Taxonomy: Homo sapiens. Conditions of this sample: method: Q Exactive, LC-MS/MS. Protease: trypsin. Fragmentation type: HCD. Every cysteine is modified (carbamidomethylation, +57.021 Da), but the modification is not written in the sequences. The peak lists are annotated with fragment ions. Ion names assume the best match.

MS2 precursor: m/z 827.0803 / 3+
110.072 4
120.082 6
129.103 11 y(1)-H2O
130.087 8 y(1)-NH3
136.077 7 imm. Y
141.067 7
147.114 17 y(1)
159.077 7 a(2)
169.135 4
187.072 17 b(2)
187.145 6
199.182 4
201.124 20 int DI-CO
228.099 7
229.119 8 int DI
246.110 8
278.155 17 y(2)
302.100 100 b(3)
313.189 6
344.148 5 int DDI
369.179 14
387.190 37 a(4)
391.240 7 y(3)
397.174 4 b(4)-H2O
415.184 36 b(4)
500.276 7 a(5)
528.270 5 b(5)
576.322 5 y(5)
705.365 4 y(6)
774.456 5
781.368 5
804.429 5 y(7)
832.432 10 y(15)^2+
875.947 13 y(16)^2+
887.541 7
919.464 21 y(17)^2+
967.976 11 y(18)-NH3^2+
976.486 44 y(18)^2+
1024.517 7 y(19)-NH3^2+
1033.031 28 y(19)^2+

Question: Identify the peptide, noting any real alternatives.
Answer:
* ADDIINSSGYRIGPSEVENALMK (confidence 99%)